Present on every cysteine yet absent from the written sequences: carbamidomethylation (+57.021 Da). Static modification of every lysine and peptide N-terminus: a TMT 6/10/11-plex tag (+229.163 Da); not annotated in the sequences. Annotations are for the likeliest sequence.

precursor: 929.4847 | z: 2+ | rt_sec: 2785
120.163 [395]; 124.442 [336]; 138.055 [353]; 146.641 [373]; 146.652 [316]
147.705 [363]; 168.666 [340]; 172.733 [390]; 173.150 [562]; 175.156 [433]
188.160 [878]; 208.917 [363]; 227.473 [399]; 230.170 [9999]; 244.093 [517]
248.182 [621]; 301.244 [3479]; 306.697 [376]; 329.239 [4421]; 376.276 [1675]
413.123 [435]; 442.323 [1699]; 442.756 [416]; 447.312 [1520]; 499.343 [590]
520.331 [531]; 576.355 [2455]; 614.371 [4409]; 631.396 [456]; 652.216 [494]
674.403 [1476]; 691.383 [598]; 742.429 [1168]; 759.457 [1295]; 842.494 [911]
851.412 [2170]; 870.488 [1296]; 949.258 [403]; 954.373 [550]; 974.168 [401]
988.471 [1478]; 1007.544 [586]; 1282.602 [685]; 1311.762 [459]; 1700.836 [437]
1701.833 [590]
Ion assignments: y1 = 376.28; y2 = 447.31; y3 = 576.36; y4 = 691.38; y5 = 851.41; y6 = 988.47; b1 = 329.24; b2 = 442.32; b3 = 499.34; b4 = 614.37; b5 = 742.43; b6 = 870.49; b7 = 1007.54; b9 = 1282.60; a1 = 301.24; a6 = 842.49; DQ internal = 244.09; HCD internal = 413.12; intact tag = 230.17
Putative IDs: {"VLGDQQHCDEAK": "99%"}
Modifications: only the fixed ones
Formula: C72[13C]8H130N20[15N]2O26S
Calculated monoisotopic mass: 1856.9456 Da
Precursor error: +5.0 ppm
Matched intensity: 74%

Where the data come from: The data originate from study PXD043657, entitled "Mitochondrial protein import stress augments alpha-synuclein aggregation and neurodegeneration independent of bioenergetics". Sample from Mus musculus. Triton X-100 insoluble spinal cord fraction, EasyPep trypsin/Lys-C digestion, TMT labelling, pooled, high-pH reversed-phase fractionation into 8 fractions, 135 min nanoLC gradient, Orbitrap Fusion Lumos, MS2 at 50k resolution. Experimental condition: material: spinal cord, Triton X-100 insoluble fraction; extract: 0.5% Triton X-100 insoluble fraction. The peptides come from proteins digested with trypsin. MS used: Orbitrap Fusion Lumos.